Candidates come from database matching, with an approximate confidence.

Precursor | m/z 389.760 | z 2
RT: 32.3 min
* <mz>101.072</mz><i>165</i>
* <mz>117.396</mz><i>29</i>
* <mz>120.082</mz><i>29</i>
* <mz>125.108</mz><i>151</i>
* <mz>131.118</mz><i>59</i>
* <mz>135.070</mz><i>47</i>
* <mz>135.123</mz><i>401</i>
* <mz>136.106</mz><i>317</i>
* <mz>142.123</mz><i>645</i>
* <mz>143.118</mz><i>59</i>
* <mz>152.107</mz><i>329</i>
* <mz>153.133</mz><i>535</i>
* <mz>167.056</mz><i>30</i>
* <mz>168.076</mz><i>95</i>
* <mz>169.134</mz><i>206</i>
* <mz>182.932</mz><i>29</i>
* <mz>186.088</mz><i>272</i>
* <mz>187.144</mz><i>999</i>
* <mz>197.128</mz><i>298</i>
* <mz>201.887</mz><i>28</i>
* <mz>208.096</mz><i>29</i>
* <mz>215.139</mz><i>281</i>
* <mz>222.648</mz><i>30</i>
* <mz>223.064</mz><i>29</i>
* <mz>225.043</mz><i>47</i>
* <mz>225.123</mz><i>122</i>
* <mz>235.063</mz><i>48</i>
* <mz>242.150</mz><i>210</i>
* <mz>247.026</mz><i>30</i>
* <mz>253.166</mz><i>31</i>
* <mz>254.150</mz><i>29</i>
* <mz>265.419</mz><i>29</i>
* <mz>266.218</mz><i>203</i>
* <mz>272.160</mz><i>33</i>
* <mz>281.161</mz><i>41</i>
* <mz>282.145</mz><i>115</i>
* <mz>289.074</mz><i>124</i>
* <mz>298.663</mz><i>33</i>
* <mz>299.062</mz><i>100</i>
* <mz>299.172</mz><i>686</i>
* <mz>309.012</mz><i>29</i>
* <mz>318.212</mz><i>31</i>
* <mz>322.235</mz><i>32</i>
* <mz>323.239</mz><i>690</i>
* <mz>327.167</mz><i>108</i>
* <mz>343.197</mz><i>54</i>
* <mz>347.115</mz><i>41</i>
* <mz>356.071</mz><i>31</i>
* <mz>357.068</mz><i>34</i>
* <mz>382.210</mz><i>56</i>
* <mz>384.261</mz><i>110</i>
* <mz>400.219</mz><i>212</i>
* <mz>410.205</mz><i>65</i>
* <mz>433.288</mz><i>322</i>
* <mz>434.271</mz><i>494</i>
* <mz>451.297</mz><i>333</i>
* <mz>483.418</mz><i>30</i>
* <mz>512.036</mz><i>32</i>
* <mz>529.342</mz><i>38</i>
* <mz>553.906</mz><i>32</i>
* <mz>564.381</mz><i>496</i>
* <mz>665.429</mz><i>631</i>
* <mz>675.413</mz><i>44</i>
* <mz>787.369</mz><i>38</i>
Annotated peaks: 187.144: a2 | 323.239: y3 | 299.172: internal IQG | 665.429: y6 | 153.133: y1 | 564.381: y5 | 434.271: y4-17 | 135.123: y1-18 | 451.297: y4 | 433.288: y4-18 | 136.106: y1-17 | 197.128: b2-18 | 215.139: b2 | 186.088: internal QG | 400.219: internal TIQG | 242.150: internal IQ | 266.218: y2 | 101.072: imm Q | 343.197: internal TIQ
Candidates, best first: {"LTIQGLK(+6)": 0.99}
Mods: a heavy SILAC label on K7 | Theoretical neutral mass: 777.5056 Da | Explained intensity: 69% | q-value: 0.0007 | Taxon: Mus musculus | Neutral mass: 777.505 Da | Order not fixed by the main ion series: none

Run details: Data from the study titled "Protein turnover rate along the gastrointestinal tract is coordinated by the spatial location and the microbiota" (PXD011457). The biological source of the sample is Mus musculus. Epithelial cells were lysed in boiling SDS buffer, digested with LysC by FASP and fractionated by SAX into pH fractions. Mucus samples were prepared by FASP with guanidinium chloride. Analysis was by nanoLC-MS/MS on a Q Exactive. Recorded for this sample: treatment: germ-free. For these spectra the fragmentation method was HCD.